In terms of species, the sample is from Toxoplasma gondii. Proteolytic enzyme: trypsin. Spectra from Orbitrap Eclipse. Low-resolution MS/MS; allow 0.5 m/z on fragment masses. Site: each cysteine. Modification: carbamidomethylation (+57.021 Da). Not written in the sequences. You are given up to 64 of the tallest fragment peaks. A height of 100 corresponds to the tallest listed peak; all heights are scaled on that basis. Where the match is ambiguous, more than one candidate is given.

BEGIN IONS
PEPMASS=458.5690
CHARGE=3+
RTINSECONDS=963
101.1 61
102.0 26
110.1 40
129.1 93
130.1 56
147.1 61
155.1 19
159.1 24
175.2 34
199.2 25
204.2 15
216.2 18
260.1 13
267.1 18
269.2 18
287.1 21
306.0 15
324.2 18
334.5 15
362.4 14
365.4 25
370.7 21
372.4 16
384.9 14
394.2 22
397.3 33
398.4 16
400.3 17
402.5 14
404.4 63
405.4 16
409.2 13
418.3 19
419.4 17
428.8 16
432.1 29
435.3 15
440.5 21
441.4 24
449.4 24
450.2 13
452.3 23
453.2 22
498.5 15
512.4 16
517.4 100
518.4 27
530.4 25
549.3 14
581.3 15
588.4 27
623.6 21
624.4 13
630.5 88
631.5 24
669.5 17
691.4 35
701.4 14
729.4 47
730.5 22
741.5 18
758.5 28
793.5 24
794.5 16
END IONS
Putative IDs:
1. KSVHEPM(ox)MTGLK (75%)
2. KSVHEPMM(ox)TGLK (20%)
Protein: ATP synthase subunit alpha (TGME49_204400, S8F8X7)
Position in protein: 191-202
Neutral mass: 1372.685 Da
Fragment assignments (first sequence): y1 +K at 147.1, y2 +L at 260.1, y4 +TG at 418.3, y5 +M at 549.3, y7 +PM(ox) at 793.5, y7^2+ at 397.3, y9^2+ +HE at 530.4, y11^2+ +SV at 623.6, b2 +KS at 216.2, b4 +VH at 452.3, b5 +E at 581.3, y1-18 at 129.1, y4-18 at 400.3, a1 at 101.1, a3 at 287.1, immonium H at 110.1, y7 isotope at 794.5